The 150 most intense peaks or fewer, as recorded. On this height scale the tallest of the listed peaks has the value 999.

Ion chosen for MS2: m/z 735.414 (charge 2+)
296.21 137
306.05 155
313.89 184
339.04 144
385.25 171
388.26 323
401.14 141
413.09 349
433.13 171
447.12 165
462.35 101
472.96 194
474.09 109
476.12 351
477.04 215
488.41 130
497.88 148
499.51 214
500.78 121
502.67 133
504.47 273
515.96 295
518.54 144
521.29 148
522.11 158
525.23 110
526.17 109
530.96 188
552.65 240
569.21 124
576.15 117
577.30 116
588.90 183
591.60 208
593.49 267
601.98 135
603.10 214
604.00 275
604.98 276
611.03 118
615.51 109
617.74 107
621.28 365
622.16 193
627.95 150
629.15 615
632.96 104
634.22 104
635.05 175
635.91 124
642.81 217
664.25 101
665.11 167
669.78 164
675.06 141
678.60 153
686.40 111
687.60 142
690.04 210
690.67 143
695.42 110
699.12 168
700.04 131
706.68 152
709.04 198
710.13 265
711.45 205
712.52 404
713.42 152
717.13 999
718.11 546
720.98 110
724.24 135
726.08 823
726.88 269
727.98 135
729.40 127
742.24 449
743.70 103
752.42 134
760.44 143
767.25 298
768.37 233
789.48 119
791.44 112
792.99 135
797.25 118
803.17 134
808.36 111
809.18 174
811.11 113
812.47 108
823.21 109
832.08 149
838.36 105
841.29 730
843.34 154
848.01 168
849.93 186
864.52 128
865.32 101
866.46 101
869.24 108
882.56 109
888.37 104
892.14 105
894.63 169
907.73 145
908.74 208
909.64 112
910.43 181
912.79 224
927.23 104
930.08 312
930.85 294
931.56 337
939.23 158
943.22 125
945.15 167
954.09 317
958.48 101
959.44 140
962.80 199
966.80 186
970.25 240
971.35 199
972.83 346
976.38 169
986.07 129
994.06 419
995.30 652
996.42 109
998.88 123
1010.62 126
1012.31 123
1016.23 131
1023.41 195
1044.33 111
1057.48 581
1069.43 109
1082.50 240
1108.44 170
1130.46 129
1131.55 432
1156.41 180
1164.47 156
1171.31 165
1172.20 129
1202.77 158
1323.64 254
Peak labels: y3 +QLK 388.26; y6 +LLQ 742.24; y9 +SEV 1057.48; y10 +V 1156.41; b3 +PSE 313.89; b4 +V 413.09; b9 954.09; b10 +Q 1082.50; b12 +QL 1323.64; b7-H2O 710.13; b8-H2O 823.21; y5 or b6 629.15; y7 or b8 841.29; parent-H2O++ 726.08
Interpretation: PSEVSEVLLQQLK, probability 99%
Elemental formula: C65H112N16O22
Bonds covered: 6 of 12
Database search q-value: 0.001
Residues whose order the peaks leave open: P1-E3, S5-V7, Q11-L12

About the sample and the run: Protease used: trypsin. Setup: Orbitrap Fusion Lumos, CID. MS2 resolution: low (0.5 m/z tolerance).